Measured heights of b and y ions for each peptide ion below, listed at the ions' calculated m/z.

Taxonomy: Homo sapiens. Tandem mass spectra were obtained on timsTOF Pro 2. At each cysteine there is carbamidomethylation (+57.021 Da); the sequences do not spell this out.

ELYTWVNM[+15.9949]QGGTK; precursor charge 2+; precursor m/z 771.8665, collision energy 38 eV
243.134(31) [b2]
248.160(38) [y2]
362.203(58) [y4]
406.197(62) [b3]
490.262(41) [y5]
507.245(39) [b4]
637.297(23) [y6]
693.324(33) [b5]
751.340(72) [y7]
792.393(25) [b6]
850.409(100) [y8]
906.436(34) [b7]
1036.488(37) [y9]
1053.471(33) [b8]
1137.536(35) [y10]
1300.599(20) [y11]

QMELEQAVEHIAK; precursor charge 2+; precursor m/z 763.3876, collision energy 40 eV
218.150(81) [y2]
260.106(51) [b2]
389.149(90) [b3]
468.293(56) [y4]
502.233(65) [b4]
597.336(68) [y5]
696.404(69) [y6]
767.441(100) [y7]
830.371(75) [b7]
895.500(78) [y8]
1024.542(46) [y9]
1137.626(32) [y10]
1266.669(32) [y11]
1308.625(31) [b11]
1397.709(16) [y12]

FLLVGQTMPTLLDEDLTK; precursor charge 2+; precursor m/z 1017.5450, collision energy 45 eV
261.160(60) [b2]
374.244(65) [b3]
473.312(100) [b4]
476.271(45) [y4]
530.334(27) [b5]
605.314(66) [y5]
658.392(64) [b6]
720.341(41) [y6]
759.440(63) [b7]
833.425(11) [y7]
890.480(38) [b8]
1088.581(41) [b10]
1144.610(48) [y10]
1275.650(44) [y11]
1504.756(5) [y13]

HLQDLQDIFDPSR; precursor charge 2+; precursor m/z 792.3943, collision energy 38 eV
251.150(100) [b2]
359.204(21) [y3]
607.320(48) [b5]
621.299(64) [y5]
734.383(28) [y6]
735.378(67) [b6]
849.410(66) [y7]
850.405(37) [b7]
963.489(62) [b8]
977.469(52) [y8]
1090.553(50) [y9]
1205.580(56) [y10]
1225.585(43) [b10]
1333.638(47) [y11]
1409.670(22) [b12]

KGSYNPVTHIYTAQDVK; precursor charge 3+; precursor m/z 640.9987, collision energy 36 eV
361.208(31) [y3]
489.267(39) [y4]
492.749(100) [b9++]
537.783(42) [y9++]
549.291(33) [b10++]
550.262(49) [b5]
560.304(28) [y5]
637.841(40) [y11++]
647.315(20) [b6]
661.352(31) [y6]
681.346(29) [b12++]
686.367(49) [y12++]
716.865(41) [b13++]
743.388(4) [y13++]
746.383(33) [b7]
780.894(30) [b14++]
824.415(78) [y7]
824.920(33) [y14++]
838.407(30) [b15++]
847.431(65) [b8]
868.436(25) [y15++]
937.499(18) [y8]
984.490(21) [b9]
1074.558(29) [y9]
1097.574(19) [b10]

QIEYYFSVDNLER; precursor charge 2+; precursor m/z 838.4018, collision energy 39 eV
304.162(30) [y2]
371.193(71) [b3]
417.246(60) [y3]
531.289(51) [y4]
534.256(34) [b4]
646.315(95) [y5]
697.319(55) [b5]
745.384(100) [y6]
832.416(66) [y7]
844.388(66) [b6]
931.420(36) [b7]
979.484(73) [y8]
1030.488(54) [b8]
1142.548(31) [y9]
1305.611(15) [y10]
1434.654(27) [y11]

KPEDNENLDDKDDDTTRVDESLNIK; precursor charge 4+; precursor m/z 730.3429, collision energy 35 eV
584.267(28) [b5]
638.349(100) [y11++]
713.310(24) [b6]
764.824(88) [b13++]
818.425(65) [y7]
989.964(84) [y17++]

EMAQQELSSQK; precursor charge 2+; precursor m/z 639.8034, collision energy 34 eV
261.090(95) [b2]
449.235(95) [y4]
562.320(80) [y5]
588.245(90) [b5]
691.362(100) [y6]
819.421(73) [y7]
1018.516(84) [y9]

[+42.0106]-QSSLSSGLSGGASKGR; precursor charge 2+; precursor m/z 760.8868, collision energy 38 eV
458.225(53) [b4]
545.257(100) [b5]
632.289(93) [b6]
802.394(32) [b8]
889.426(91) [b9]
889.485(40) [y10]
946.448(52) [b10]
976.517(58) [y11]

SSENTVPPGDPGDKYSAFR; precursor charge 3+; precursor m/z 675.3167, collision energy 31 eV
304.114(65) [b3]
418.157(59) [b4]
519.205(87) [b5]
520.762(56) [y9++]
606.786(36) [y11++]
618.273(100) [b6]
643.320(46) [y5]
655.312(47) [y12++]
703.839(73) [y13++]
753.373(69) [y14++]
771.415(43) [y6]
984.427(56) [b10]
1040.516(17) [y9]

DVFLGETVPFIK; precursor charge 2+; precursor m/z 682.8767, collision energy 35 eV
215.103(46) [b2]
260.197(49) [y2]
362.171(65) [b3]
407.265(45) [y3]
475.255(27) [b4]
504.318(100) [y4]
603.386(31) [y5]
704.434(13) [y6]
833.477(10) [y7]
890.498(60) [y8]
1003.582(36) [y9]
1150.651(31) [y10]

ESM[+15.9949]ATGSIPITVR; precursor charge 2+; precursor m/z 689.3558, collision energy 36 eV
274.187(97) [y2]
364.117(74) [b3]
536.202(88) [b5]
585.372(88) [y5]
680.256(36) [b7]
698.456(46) [y6]
785.488(100) [y7]
793.340(61) [b8]
842.509(58) [y8]
943.557(77) [y9]
1003.477(77) [b10]
1014.594(81) [y10]
1104.524(39) [b11]

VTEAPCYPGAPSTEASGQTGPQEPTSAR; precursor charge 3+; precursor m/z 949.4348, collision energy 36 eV
330.166(51) [b3]
333.188(34) [y3]
401.203(71) [b4]
443.225(100) [y8++]
471.736(35) [y9++]
498.256(38) [b5]
522.259(32) [y10++]
531.289(95) [y5]
658.286(54) [b6]
658.315(37) [y13++]
660.331(53) [y6]
758.355(28) [y15++]
808.879(27) [y16++]
821.350(67) [b7]
885.442(30) [y8]
900.922(94) [y18++]
918.403(14) [b8]
942.464(39) [y9]
964.951(31) [y20++]
975.424(29) [b9]
1013.477(42) [y21++]
1043.512(29) [y10]
1046.461(61) [b10]
1095.009(13) [y22++]
1171.570(19) [y11]
1223.551(27) [y24++]
1228.592(14) [y12]
1259.069(13) [y25++]
1315.624(21) [y13]
1386.661(23) [y14]
1531.673(16) [b15]
1618.705(26) [b16]